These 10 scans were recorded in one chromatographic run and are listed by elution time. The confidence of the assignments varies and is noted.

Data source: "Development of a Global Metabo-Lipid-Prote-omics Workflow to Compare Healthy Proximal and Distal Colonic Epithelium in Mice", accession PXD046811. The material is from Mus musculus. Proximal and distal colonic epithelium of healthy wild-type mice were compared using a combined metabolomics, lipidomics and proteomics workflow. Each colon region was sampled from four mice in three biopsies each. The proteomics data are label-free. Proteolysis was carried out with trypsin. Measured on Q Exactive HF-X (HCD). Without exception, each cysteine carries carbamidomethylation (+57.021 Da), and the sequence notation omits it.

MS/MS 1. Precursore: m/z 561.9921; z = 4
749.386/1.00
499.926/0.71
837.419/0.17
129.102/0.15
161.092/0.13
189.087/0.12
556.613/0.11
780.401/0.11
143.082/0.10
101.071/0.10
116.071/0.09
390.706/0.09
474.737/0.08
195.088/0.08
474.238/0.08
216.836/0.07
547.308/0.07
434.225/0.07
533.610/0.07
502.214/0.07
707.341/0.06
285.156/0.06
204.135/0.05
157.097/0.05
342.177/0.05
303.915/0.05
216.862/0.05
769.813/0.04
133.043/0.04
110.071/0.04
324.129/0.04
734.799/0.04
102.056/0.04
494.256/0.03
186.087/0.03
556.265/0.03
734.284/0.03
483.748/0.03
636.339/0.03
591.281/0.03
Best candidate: GHETSGNTDHSTENACLTEGK (prob. 90%)
Ion assignments:
y1-H2O 129.102
b2 195.088
y5 547.308
y4 434.225
y6 707.341
y2 204.135
b15 2+ 769.813
immonium C(cam) 133.043
immonium H 110.071
b3 324.129
immonium E 102.056
b14 2+ 734.284

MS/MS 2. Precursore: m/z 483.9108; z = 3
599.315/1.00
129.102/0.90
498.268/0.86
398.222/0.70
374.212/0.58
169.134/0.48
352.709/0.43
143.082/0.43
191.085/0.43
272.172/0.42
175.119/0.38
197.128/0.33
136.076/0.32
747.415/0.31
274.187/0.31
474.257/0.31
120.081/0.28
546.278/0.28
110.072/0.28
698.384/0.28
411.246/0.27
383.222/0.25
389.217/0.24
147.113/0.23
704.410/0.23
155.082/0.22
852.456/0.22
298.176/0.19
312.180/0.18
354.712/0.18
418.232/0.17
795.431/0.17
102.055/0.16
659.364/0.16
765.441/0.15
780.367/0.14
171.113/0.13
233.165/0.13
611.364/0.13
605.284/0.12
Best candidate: KNLEFYHEDVR (prob. 90%)
Ion assignments:
y1 175.119
immonium Y 136.076
y2 274.187
immonium F 120.081
immonium H 110.072
y3 389.217
immonium E 102.055

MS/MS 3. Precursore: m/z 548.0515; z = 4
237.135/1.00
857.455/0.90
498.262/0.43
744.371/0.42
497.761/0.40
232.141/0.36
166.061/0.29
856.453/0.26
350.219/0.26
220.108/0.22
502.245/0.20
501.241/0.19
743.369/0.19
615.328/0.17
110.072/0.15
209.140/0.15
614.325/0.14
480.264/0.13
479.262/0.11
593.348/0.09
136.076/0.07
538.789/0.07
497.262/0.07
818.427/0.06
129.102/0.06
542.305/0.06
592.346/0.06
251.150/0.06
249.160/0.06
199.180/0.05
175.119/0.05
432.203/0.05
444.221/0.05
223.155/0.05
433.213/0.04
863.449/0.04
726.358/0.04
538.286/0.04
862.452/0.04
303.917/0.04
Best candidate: GRGITGIEDKEAWHGKPLPK (prob. 60%); else other (prob. 40%)
Ion assignments:
immonium H 110.072
b12 2+ 614.325
y1-H2O 129.102
b6 542.305
Likely also present: VHIEIGPDGR, 2+, precursor 546.79. Ions: y1 175.119, y2 232.141, b2 237.135, b3 350.219, y4 444.221, b4 479.262, y5 501.241, b5 592.346, y7 743.369, y8 856.453

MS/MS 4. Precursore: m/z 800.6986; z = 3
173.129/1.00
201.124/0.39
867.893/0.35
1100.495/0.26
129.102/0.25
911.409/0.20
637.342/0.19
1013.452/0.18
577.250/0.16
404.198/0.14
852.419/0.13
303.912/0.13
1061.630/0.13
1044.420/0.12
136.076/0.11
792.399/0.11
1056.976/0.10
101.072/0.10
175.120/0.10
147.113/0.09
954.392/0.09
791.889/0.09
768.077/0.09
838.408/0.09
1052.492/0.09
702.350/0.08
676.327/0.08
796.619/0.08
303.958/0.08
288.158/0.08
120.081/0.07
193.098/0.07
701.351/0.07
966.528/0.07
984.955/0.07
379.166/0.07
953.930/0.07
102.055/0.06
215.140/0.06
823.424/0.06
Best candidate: SLSSGFSPEEAQQQDEEFEKK (prob. 90%)
Ion assignments:
a2 173.129
b2 201.124
y14 2+ 867.893
y19 2+ 1100.495
y1-H2O 129.102
y15 2+ 911.409
y17 2+ 1013.452
y18 2+ 1056.976
immonium Q 101.072
y1 147.113
y8 1052.492
b3 288.158
immonium F 120.081
y16 2+ 984.955
immonium E 102.055

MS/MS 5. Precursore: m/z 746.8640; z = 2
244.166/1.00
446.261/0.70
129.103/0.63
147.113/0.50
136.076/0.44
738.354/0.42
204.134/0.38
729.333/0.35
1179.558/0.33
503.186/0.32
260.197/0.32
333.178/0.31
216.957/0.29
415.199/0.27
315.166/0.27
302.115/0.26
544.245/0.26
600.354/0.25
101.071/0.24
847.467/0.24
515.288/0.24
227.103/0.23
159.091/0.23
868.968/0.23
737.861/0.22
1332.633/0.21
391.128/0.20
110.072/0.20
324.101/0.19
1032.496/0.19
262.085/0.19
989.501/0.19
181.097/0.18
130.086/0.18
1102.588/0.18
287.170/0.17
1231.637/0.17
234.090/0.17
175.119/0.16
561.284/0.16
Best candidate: CTELDKEVEELK (prob. 90%)
Ion assignments:
y1-H2O 129.103
y1 147.113
precursor-NH3 2+ 738.354
b6-H2O 729.333
y2 260.197
b9-NH3 2+ 544.245
precursor-H2O 2+ 737.861
b3 391.128
b2 262.085
y8 989.501
y1-NH3 130.086
y9 1102.588
y10 1231.637
a2 234.090

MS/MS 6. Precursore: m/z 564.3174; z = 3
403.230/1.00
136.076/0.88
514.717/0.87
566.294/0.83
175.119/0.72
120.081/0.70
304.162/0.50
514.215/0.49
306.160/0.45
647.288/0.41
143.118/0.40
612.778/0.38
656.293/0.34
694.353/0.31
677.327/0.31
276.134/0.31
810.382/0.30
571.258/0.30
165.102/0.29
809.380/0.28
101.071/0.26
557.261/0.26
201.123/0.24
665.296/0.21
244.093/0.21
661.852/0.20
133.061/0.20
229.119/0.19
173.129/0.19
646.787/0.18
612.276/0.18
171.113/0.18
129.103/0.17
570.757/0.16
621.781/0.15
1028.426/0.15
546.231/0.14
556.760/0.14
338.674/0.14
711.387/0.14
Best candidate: GIVVLAQSYKENEIK (prob. 60%); else other (prob. 40%)
Ion assignments:
immonium Y 136.076
a2 143.118
immonium Q 101.071
y11 2+ 661.852
b2 171.113
y1-H2O 129.103
y12 2+ 711.387
Likely also present: FQSSHHSTDITSLDQYVER, 4+, precursor 563.27. Ions: y1 175.119, b2 276.134, y2 304.162, y3 403.230, y4 566.294, y5 694.353, y6 809.380

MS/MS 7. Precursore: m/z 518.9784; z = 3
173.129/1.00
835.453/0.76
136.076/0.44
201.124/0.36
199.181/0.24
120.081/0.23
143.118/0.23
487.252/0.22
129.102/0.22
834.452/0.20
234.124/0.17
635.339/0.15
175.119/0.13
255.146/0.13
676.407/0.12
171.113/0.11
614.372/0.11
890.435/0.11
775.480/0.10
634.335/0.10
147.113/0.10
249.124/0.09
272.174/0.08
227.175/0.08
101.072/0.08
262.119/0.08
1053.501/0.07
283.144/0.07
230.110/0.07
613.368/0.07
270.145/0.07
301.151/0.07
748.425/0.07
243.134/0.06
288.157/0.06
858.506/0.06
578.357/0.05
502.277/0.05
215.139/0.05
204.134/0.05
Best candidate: AVTQALLNNLEIKK (prob. 90%)
Ion assignments:
a2 143.118
y1-H2O 129.102
b2 171.113
y1 147.113
immonium Q 101.072
y7 858.506
y10 2+ 578.357

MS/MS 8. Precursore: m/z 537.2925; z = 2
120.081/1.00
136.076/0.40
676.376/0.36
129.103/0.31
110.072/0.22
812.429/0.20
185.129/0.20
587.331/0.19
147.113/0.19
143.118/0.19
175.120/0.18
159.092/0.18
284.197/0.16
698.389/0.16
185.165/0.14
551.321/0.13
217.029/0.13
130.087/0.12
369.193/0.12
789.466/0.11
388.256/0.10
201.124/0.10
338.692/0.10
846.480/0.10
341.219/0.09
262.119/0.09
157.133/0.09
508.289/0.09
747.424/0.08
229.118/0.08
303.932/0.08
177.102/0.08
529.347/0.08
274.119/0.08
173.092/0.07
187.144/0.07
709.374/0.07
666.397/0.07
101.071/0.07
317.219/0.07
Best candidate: NGAFALLDPR (prob. 55%); else KNAWLQADK (prob. 5%); else other (prob. 40%)
The fragments do not clearly separate these candidates.
Ion assignments (top candidate):
immonium F 120.081
y1 175.120
y3-H2O 369.193
y6-H2O 666.397

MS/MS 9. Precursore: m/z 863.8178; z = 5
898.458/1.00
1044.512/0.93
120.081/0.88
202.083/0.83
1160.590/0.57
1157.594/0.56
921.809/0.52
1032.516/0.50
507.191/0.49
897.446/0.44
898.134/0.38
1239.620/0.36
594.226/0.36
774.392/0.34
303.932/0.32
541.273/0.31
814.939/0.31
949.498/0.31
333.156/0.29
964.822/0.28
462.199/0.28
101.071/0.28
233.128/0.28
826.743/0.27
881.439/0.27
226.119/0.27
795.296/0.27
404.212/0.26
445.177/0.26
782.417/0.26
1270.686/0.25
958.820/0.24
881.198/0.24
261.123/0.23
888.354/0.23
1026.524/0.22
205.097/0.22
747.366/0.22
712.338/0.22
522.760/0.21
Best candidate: SNPYMDSPQSIGFQATISAPHMHAYALELLFDQLHEGAK (prob. 90%)
Ion assignments:
y9 1044.512
immonium F 120.081
b2 202.083
y20 2+ 1160.590
y10 1157.594
y25 3+ 921.809
y28 3+ 1032.516
internal PYMD 507.191
y8 897.446
y24 3+ 898.134
y22 2+ 1239.620
internal PYMDS 594.226
y5 541.273
internal GFQ 333.156
b4 462.199
immonium Q 101.071
internal PY-CO 233.128
y22 3+ 826.743
internal PQ 226.119
b7 795.296
y4 404.212
b4-NH3 445.177
y7 782.417
y11 1270.686
internal PY 261.123
internal GF 205.097
y9 2+ 522.760

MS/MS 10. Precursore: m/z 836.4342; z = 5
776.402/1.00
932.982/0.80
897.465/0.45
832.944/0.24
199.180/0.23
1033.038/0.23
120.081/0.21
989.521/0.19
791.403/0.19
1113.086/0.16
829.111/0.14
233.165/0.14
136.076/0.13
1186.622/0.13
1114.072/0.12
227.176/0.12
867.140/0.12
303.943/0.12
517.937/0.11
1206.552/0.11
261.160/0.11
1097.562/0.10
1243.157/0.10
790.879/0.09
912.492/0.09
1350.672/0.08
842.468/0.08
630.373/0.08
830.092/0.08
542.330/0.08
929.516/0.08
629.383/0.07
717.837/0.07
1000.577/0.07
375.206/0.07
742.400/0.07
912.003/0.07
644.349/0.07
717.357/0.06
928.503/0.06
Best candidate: ILDDVKEDDYLNFILFSTDVTTWKDHLVQATPANLK (prob. 90%)
Ion assignments:
a2 199.180
immonium F 120.081
y21 3+ 791.403
y20 2+ 1113.086
y22 3+ 829.111
immonium Y 136.076
y21 2+ 1186.622
b2 227.176
b10 1206.552
y22 2+ 1243.157
b13 2+ 790.879
y8 842.468
y5 542.330
internal LNF 375.206
y20 3+ 742.400
y16 2+ 912.003
b12 2+ 717.357